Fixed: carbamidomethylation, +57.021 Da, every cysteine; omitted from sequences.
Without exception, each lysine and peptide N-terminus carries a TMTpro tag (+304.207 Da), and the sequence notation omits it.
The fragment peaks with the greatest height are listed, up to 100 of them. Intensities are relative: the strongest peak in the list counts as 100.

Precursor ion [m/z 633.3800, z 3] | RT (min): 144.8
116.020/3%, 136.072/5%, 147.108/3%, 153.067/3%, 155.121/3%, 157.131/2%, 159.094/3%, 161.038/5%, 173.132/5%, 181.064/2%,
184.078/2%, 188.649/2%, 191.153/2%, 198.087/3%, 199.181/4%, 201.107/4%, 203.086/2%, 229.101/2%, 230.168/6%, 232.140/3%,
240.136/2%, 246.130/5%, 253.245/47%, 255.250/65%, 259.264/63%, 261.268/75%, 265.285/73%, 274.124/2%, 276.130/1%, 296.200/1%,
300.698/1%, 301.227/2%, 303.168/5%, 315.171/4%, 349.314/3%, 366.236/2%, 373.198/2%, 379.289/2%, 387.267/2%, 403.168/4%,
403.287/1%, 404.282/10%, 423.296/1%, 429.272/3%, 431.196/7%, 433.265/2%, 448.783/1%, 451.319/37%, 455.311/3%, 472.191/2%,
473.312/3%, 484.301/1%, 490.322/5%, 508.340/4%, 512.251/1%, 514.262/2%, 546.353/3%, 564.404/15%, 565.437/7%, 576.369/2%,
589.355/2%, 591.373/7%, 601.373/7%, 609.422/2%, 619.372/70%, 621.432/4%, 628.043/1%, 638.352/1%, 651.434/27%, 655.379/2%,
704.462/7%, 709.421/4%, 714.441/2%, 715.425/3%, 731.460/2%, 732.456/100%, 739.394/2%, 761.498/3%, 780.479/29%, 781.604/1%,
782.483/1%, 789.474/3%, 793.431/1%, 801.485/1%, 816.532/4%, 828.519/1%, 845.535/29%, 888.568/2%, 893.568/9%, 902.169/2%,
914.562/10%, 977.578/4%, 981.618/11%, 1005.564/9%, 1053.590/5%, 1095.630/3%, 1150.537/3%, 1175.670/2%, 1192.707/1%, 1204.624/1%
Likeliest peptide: VSQLLCLESIK
Reliability: confident, 99%
Elemental formula: C72[13C]14H150N16[15N]4O24S | Calculated mass: 1897.1204 Da | Bond coverage: 9 of 10 | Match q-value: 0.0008 | From protein: ADP-ribosylation factor-like protein 6 (Arl6, A0A8C2QMN6) | Location: 143-153 | Taxon: Cricetulus griseus | Order taken from the database: S2-Q3
Annotation:
451.319	y1
564.404	y2
651.434	y3
780.479	y4
893.568	y5
1053.590	y6
404.282	b1
619.372	b3
732.456	b4
845.535	b5
1005.564	b6
714.441	b4-H2O
715.425	b4-NH3
828.519	b5-NH3
591.373	a3
704.462	a4
977.578	a6

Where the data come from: This one is from Cricetulus griseus. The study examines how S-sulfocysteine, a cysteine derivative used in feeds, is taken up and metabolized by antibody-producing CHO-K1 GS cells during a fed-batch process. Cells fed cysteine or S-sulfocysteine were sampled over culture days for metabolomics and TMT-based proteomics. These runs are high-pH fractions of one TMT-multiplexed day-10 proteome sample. Experimental condition: run type: fraction series; strain: CHO-K1 GS; material: cells; extract: tryptic peptides, high pH reversed-phase fraction; fraction: fraction 4. The proteins had been digested by trypsin. Instrument: timsTOF Pro.